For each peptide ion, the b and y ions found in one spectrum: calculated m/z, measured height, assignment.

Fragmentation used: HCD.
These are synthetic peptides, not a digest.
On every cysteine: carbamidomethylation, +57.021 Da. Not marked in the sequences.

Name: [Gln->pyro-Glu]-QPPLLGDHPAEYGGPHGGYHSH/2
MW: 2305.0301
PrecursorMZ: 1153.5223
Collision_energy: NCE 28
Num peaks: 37
156.077 6 y1
243.109 11 y2
306.145 12 b3
380.168 28 y3
419.229 32 b4
532.313 20 b5
543.231 7 y4
600.253 10 y5
657.274 41 y6
704.361 9 b7
733.316 17 y14²⁺
794.333 5 y7
801.845 97 y15²⁺
841.420 83 b8
859.359 10 y16²⁺
887.869 32 y17²⁺
891.386 19 y8
938.473 6 b9
944.411 22 y18²⁺
948.407 13 y9
963.942 17 b19²⁺
1005.429 32 y10
1009.510 13 b10
1032.472 54 b20²⁺
1049.480 20 y20²⁺
1075.988 59 b21²⁺
1138.553 35 b11
1168.492 32 y11
1297.534 11 y12
1301.616 22 b12
1358.638 7 b13
1368.572 11 y13
1415.659 14 b14
1465.624 100 y14
1602.683 10 y15
1649.771 16 b16
1774.732 11 y17

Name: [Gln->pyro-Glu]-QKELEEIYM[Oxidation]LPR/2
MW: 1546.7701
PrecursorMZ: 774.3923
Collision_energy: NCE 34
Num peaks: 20
175.119 11 y1
240.134 80 b2
272.172 53 y2
369.177 100 b3
385.256 25 y3
482.261 43 b4
532.291 18 y4
611.304 16 b5
638.810 1 b10²⁺
695.354 69 y5
740.346 13 b6
808.439 42 y6
853.430 6 b7
937.481 57 y7
1016.494 1 b8
1066.524 53 y8
1163.529 1 b9
1179.608 19 y9
1276.613 1 b10
1308.650 8 y10

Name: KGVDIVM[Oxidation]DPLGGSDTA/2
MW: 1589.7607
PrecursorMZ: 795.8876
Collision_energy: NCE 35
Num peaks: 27
186.124 4 b2
191.103 81 y2
285.192 19 b3
306.130 8 y3
393.162 3 y4
400.219 37 b4
437.721 26 b8²⁺
450.183 3 y5
486.247 32 b9²⁺
507.205 18 y6
513.303 55 b5
542.789 4 b10²⁺
571.300 10 b11²⁺
599.810 5 b12²⁺
612.372 55 b6
620.289 3 y7
717.341 24 y8
751.364 5 b15²⁺
759.407 26 b7
832.368 5 y9
874.434 100 b8
971.487 9 b9
1084.571 46 b10
1141.592 13 b11
1198.614 9 b12
1285.646 5 b13
1400.673 4 b14

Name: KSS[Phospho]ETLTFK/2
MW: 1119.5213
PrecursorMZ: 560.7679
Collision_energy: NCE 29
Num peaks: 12
147.113 100 y1
216.134 56 b2
294.181 70 y2
395.229 44 y3
508.313 16 y4
609.361 21 y5
726.307 12 b6
738.403 56 y6
827.355 25 b7
905.402 33 y7
974.423 16 b8
992.434 19 y8

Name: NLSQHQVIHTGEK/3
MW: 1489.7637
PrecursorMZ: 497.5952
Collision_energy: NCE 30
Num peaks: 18
147.113 24 y1
228.134 23 b2
286.145 9 y5²⁺
333.177 5 y3
434.225 26 y4
524.780 44 y9²⁺
571.283 33 y5
579.804 3 b10²⁺
580.284 25 b5
588.810 4 y10²⁺
632.326 100 y11²⁺
684.367 17 y6
688.868 18 y12²⁺
708.342 4 b6
783.436 15 y7
807.411 5 b7
911.495 17 y8
1048.553 9 y9

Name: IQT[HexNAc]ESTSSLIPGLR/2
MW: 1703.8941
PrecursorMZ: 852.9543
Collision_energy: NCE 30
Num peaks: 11
175.119 3 y1
242.150 39 b2
442.277 100 y4
555.361 17 y5
668.445 3 y6
755.477 10 y7
842.509 15 y8
943.557 16 y9
1030.589 25 y10
1159.632 14 y11
1463.759 14 y12

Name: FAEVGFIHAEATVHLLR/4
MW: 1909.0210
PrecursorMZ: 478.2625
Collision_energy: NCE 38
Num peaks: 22
175.119 54 y1
201.147 2 y3²⁺
219.113 44 b2
269.677 48 y4²⁺
288.203 31 y2
348.155 10 b3
369.735 4 y6²⁺
382.884 19 y10³⁺
401.287 62 y3
405.253 4 y7²⁺
469.775 4 y8²⁺
505.293 10 y9²⁺
538.346 71 y4
573.823 52 y10²⁺
637.414 23 y5
732.410 2 y13²⁺
738.462 27 y6
809.499 46 y7
938.542 67 y8
1009.579 100 y9
1146.638 29 y10
1259.722 2 y11

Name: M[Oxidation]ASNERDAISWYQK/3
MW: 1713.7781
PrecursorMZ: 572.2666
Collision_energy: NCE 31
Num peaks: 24
147.113 32 y1
219.080 24 b2
275.171 22 y2
306.112 2 b3
356.177 3 y5²⁺
410.666 4 b7²⁺
412.719 2 y6²⁺
438.235 29 y3
446.185 9 b8²⁺
505.751 3 y8²⁺
546.243 3 b10²⁺
583.801 5 y9²⁺
624.314 18 y4
648.323 8 y10²⁺
705.344 23 y11²⁺
711.346 62 y5
748.860 100 y12²⁺
784.379 52 y13²⁺
824.430 8 y6
891.362 8 b8
1004.447 3 b9
1010.494 4 y8
1091.479 4 b10
1277.558 2 b11